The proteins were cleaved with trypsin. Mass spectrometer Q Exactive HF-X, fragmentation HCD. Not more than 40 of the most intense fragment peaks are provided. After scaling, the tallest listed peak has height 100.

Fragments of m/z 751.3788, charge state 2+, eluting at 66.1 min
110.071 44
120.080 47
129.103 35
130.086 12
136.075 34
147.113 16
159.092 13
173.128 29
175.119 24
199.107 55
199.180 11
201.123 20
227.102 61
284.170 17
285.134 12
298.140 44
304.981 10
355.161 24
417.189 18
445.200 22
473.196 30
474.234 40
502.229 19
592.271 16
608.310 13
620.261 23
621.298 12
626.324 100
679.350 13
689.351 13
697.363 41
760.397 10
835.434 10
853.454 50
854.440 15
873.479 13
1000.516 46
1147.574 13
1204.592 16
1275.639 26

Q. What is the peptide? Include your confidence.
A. PEAGFFGVAPGTSHK
Probability correct: 99%
Other possibilities: nothing close

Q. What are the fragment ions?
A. y1 at 147.113 | y2 at 284.170 | y6 at 626.324 | y7 at 697.363 | y9 at 853.454 | y10 at 1000.516 | y13 at 1275.639 | b2 at 227.102 | b3 at 298.140 | b4 at 355.161 | b5 at 502.229 | y1-18 at 129.103 | y1-17 at 130.086 | y6-18 at 608.310 | y7-18 at 679.350 | y9-18 at 835.434 | a2 at 199.107 | a5 at 474.234 | immonium H at 110.071 | immonium F at 120.080

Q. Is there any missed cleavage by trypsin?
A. None were missed.

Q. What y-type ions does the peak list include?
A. y1, y2, y6, y7, y9, y10 and y13.

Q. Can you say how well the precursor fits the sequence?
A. The expected m/z is 751.3753, making the error +4.6 ppm.